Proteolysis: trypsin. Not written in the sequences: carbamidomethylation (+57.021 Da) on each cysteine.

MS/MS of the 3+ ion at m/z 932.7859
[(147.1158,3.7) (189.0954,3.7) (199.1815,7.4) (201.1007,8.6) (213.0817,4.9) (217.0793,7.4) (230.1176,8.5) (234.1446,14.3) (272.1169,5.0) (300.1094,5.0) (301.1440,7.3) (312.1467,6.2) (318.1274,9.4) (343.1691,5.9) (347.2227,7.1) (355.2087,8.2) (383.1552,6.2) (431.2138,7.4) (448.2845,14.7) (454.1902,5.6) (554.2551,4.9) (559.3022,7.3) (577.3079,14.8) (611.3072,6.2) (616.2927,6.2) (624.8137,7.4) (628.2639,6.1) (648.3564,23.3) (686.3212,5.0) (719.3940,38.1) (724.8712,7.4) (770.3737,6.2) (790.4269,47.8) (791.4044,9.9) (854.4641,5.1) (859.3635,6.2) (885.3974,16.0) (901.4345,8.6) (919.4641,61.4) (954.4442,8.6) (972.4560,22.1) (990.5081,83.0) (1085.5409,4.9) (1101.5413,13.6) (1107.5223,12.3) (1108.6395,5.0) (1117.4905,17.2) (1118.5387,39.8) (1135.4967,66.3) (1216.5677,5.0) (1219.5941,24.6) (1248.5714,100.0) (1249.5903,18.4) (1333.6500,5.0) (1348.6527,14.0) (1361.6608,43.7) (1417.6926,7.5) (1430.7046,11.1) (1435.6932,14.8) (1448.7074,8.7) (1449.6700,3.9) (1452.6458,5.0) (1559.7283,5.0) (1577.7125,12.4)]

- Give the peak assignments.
  147.1158  y(1) +K
234.1446  y(2) +S
347.2227  y(3) +L
448.2845  y(4) +T
577.3079  y(5) +E
648.3564  y(6) +A
719.3940  y(7) +A
790.4269  y(8) +A
919.4641  y(9) +E
990.5081  y(10) +A
1118.5387  y(11) +Q
1219.5941  y(12) +T
1348.6527  y(13) +E
1435.6932  y(14) +S
770.3737  b(6)
885.3974  b(7) +D
972.4560  b(8) +S
1135.4967  b(9) +Y
1248.5714  b(10) +L
624.8137  b(10)++
1361.6608  b(11) +L
1448.7074  b(12) +S
724.8712  b(12)++
1577.7125  b(13) +E
559.3022  y(5)-H2O
901.4345  y(9)-H2O
1101.5413  y(11)-NH3
1417.6926  y(14)-H2O
1333.6500  y(24)-NH3++
616.2927  b(5)-NH3
954.4442  b(8)-H2O
1117.4905  b(9)-H2O
1430.7046  b(12)-H2O
1559.7283  b(13)-H2O
1216.5677  b(22)-H2O++
199.1815  a(2)
217.0793  SE internal
301.1440  TQA internal
318.1274  SET internal
431.2138  LSET internal
1249.5903  b(10) iso1

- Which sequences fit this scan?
  LLQDYHDSYLLSETQAEAAAETLSK (very strong)

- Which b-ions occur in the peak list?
  b6, b7, b8, b9, b10, b11, b12 and b13.

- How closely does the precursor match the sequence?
  The calculated m/z equals 932.7907; accordingly, the error equals -5.1 ppm.